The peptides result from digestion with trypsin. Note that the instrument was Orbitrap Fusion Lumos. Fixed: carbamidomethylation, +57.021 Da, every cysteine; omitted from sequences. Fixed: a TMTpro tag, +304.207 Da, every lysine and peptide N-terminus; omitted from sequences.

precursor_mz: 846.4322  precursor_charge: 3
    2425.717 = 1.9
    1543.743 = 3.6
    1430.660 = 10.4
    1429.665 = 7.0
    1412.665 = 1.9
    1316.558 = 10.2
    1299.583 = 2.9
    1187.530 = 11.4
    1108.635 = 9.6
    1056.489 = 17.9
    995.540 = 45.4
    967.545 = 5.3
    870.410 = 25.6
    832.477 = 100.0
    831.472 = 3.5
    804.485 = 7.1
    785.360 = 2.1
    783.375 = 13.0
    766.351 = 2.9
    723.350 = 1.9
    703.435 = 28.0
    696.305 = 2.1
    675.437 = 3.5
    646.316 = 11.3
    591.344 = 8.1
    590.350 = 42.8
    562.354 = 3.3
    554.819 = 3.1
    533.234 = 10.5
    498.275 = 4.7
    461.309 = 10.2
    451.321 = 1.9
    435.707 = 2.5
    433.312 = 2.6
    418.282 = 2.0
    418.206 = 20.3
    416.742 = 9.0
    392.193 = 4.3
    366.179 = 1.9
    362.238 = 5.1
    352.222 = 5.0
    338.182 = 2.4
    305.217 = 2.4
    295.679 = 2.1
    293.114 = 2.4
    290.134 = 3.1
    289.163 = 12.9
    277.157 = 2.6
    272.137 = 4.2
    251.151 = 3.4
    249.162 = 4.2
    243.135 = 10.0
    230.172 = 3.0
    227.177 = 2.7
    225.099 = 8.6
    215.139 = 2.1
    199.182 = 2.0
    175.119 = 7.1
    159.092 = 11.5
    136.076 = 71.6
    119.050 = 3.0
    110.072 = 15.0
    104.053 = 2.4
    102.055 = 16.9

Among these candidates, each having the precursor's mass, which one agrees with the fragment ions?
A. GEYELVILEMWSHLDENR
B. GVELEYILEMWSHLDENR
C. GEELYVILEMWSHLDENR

Answer B: GVELEYILEMWSHLDENR. The b and y ion matches total 16 for A, 19 for B and 16 for C.

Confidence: 0.99
Labelled peaks:
* 175.12 = y1
* 289.16 = y2
* 418.21 = y3
* 533.23 = y4
* 646.32 = y5
* 783.38 = y6
* 392.19 = y6++
* 870.41 = y7
* 435.71 = y7++
* 1056.49 = y8
* 1187.53 = y9
* 1429.67 = y11
* 362.24 = b1
* 461.31 = b2
* 590.35 = b3
* 703.44 = b4
* 832.48 = b5
* 995.54 = b6
* 1108.64 = b7
* 272.14 = y2-NH3
* 766.35 = y6-NH3
* 433.31 = a2
* 562.35 = a3
* 675.44 = a4
* 804.49 = a5
* 967.55 = a6
* 199.18 = int. IL-CO
* 215.14 = int. EL-CO
* 225.10 = int. SH
* 227.18 = int. IL
* 243.14 = int. EL
* 249.16 = int. YI-CO
* 251.15 = int. HL
* 277.16 = int. YI
* 293.11 = int. EY
* 338.18 = int. SHL
* 366.18 = int. HLD
* 102.06 = immonium E
* 104.05 = immonium M
* 110.07 = immonium H
* 136.08 = immonium Y
* 159.09 = immonium W
* 305.22 = whole tag
* 1430.66 = y11 isotope